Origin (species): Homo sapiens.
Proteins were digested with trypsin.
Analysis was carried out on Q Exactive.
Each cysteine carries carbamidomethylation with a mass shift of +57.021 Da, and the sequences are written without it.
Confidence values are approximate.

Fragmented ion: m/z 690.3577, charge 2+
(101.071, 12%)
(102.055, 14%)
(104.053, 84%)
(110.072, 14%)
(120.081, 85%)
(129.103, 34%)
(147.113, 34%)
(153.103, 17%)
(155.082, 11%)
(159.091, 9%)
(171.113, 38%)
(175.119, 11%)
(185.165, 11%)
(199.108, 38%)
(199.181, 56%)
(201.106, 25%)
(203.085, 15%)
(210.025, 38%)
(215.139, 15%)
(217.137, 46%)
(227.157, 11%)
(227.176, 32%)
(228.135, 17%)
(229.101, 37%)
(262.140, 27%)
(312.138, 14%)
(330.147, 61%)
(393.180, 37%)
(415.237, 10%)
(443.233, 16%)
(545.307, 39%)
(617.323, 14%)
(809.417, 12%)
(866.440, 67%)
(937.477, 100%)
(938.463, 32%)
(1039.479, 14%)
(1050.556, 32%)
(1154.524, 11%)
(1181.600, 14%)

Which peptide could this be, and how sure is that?
1) TPMIAGGLFVMDK, probability 99%

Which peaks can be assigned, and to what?
ion	m/z
immonium M	104.053
immonium F	120.081
y1-H2O	129.103
y1	147.113
a2	171.113
b2	199.108
int(PM-CO)	201.106
int(GGL)	228.135
int(PM)	229.101
y2	262.140
b3-H2O	312.138
b3	330.147
y3	393.180
a4	415.237
b4	443.233
y7	809.417
y8	866.440
y9	937.477
y10	1050.556
y11	1181.600

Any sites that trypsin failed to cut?
No.